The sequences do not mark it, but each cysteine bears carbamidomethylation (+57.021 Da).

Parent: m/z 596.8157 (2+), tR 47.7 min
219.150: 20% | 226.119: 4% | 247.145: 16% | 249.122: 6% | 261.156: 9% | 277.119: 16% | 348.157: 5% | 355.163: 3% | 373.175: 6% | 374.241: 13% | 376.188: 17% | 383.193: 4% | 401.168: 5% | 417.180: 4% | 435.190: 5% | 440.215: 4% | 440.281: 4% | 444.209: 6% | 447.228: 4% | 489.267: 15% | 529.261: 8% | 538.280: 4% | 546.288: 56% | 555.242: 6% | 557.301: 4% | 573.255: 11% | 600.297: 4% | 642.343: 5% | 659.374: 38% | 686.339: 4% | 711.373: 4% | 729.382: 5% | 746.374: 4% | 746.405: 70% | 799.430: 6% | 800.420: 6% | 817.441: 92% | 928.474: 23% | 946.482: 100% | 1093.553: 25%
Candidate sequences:
  VFEASLGDLNK (99%)
PTMs: none
Chemical formula: C53H85N13O18
Monoisotopic mass: 1191.6136 Da
Mass error: +2.8 ppm
Bond coverage: 9 of 10
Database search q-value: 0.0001
Source protein: Small ribosomal subunit protein eS1 (BJG266_LOCUS2917, A0A814ETJ6)
Protein positions: 66-76
Neutral mass: 1191.617 Da
Identified fragments: 219.150 -> a2; 247.145 -> b2; 249.122 -> int(FE-28); 261.156 -> y2; 277.119 -> int(FE); 348.157 -> int(FEA); 373.175 -> int(SLGD); 374.241 -> y3; 376.188 -> b3; 435.190 -> int(FEAS); 447.228 -> b4; 489.267 -> y4; 529.261 -> y5-17; 538.280 -> y10-18^2; 546.288 -> y5; 642.343 -> y6-17; 659.374 -> y6; 729.382 -> y7-17; 746.405 -> y7; 799.430 -> y8-18; 800.420 -> y8-17; 817.441 -> y8; 928.474 -> y9-18; 946.482 -> y9; 1093.553 -> y10

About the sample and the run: The material is from Adineta vaga. The digest was prepared with trypsin. Instrument used: timsTOF Pro.